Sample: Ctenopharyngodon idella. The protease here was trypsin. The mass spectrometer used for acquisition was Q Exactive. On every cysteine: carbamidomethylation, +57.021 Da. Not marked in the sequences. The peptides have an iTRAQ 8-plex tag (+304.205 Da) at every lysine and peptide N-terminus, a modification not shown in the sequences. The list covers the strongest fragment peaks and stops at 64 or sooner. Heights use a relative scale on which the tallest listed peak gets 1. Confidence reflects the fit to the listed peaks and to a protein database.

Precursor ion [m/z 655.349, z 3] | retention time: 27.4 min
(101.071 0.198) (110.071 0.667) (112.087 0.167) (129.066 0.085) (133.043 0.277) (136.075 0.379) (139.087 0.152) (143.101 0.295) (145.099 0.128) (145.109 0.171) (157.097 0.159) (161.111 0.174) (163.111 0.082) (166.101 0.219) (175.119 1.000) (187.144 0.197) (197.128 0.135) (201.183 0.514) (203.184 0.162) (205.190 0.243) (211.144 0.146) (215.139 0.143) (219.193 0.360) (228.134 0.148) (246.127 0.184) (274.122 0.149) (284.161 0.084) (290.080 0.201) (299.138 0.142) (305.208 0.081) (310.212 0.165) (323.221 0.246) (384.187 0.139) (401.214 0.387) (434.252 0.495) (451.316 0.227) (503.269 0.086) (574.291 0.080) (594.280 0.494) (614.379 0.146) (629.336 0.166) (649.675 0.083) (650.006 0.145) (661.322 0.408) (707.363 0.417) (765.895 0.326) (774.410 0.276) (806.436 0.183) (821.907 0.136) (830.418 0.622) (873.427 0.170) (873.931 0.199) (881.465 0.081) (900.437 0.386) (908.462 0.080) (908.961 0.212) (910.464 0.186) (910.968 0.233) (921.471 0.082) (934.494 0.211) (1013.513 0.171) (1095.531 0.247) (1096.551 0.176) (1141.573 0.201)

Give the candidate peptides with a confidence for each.
ECIVQLCTVRPER (confidence 99%)

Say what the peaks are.
immonium Q: 101.071
immonium R-NH3: 112.087
immonium C(cam): 133.043
y1: 175.119
y3-NH3: 384.187
y3: 401.214
b1: 434.252
b2: 594.280
y10^2+: 629.336
prec-NH3^3+: 649.675
prec-NH3^3+ 13C: 650.006
b3: 707.363
y12^2+: 765.895
b4: 806.436
y7-NH3: 900.437
b5: 934.494
y8-NH3: 1013.513
y9-NH3: 1141.573

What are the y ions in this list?
y1, y3, y10 and y12.

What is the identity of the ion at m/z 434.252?
The ion observed at m/z 434.252 is b1. It represents the first residue (E), charge 1+.

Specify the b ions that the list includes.
b1, b2, b3, b4 and b5.

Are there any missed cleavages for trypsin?
There are none.